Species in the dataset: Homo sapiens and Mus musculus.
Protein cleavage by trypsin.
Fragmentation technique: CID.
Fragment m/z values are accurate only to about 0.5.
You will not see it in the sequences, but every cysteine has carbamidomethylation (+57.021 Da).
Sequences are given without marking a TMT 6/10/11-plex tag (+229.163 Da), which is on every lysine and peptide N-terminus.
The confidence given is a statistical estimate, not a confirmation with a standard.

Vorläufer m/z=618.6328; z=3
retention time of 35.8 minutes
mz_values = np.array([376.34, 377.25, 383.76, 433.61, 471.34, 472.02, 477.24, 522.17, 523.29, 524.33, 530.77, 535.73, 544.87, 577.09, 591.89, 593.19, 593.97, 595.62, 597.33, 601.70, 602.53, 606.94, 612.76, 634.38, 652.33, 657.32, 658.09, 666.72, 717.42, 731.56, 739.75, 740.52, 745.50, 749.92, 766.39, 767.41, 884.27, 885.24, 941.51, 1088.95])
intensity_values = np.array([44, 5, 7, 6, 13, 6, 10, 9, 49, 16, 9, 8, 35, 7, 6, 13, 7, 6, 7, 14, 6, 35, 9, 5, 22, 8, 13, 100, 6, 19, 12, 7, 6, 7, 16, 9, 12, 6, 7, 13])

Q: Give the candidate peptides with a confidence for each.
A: DM(+15.99)SGTM(+15.99)GFNEFK - very high

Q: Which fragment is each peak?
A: 376.34 is y1; 523.29 is y2; 652.33 is y3; 766.39 is y4; 383.76 is y4++; 884.27 is b6; 941.51 is b7; 471.34 is b7++; 544.87 is b8++; 601.70 is b9++; 666.72 is b10++; 739.75 is b11++; 634.38 is y3-H2O; 433.61 is b6-H2O++; 535.73 is b8-H2O++; 657.32 is b10-H2O++; 477.24 is y6-NH3++ or y6-H2O++; 593.19 is b9-H2O++ or b9-NH3++; 612.76 is p-H2O+++; 377.25 is y1 isotope; 524.33 is y2 isotope; 767.41 is y4 isotope; 885.24 is b6 isotope